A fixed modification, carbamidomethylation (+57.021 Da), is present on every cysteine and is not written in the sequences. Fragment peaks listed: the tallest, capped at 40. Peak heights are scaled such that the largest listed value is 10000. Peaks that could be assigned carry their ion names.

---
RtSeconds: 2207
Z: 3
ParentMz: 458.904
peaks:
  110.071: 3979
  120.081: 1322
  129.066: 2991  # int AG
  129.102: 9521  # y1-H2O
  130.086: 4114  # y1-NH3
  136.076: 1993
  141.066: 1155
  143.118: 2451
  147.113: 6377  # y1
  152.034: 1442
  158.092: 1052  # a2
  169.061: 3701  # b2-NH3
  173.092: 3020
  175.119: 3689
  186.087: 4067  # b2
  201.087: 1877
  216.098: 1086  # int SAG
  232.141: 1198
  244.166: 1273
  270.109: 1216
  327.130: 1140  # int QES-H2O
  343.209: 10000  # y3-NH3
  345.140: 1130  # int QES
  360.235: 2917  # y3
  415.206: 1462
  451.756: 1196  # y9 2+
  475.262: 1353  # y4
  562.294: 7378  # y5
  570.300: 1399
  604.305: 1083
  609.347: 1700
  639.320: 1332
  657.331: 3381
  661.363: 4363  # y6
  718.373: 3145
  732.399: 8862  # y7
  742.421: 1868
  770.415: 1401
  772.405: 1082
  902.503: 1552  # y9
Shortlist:
1) GQESAGIAVSDGRK (99%)
PTMs: none; Elemental formula: C55H95N19O22; Matched intensity: 63%; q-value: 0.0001; From protein: Amidophosphoribosyltransferase (purF, A0A857DGT2); Location: 40-53; Protein's organism: Dehalobacter restrictus; Measured neutral mass: 1373.690 Da

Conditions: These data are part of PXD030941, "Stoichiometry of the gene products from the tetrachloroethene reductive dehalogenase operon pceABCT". This sample is of Dehalobacter restrictus origin. Digestion enzyme: trypsin. Instrument used: Orbitrap Exploris 480. Fragmentation used: HCD.